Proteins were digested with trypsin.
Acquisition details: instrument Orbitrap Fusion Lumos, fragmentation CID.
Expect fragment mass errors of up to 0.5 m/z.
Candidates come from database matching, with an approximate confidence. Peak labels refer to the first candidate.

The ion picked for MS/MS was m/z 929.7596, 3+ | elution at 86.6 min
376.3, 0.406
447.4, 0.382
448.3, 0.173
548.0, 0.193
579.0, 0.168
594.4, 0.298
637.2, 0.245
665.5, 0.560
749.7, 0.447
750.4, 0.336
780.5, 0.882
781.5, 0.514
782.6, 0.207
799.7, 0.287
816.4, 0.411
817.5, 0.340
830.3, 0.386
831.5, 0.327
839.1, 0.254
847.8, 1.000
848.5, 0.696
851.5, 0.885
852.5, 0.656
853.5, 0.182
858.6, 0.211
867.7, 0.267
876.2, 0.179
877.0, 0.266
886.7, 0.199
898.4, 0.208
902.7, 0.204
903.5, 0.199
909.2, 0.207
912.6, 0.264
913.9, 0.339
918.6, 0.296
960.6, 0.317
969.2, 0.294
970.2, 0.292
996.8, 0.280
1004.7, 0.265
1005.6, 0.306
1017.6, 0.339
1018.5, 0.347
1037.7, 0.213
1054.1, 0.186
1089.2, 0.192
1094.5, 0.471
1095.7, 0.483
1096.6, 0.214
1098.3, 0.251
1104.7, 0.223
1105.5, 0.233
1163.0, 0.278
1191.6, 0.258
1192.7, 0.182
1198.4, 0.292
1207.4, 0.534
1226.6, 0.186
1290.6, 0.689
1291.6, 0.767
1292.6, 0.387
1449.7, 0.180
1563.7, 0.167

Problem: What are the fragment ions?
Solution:
  847.8 b14++
  851.5 y6+
  780.5 y5+
  1290.6 b10+
  665.5 y4+
  781.5 y5+ isotope
  1094.5 y8+
  749.7 y12++
  376.3 y1+
  447.4 y2+
  1017.6 b7+
  594.4 y3+
  969.2 b16++
  877.0 y15-H2O++
  1004.7 b17++
  1191.6 b9+
  1104.7 b8+
  1037.7 y7+
  548.0 y8++
  1192.7 b9+ isotope
  876.2 b15++

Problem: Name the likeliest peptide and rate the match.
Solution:
  [+229.1629]-ENENDGESSVGTNMGWADAM[+15.9949]AK[+229.1629] 99%

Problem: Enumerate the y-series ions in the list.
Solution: y1, y2, y3, y4, y5, y6, y7, y8 and y12.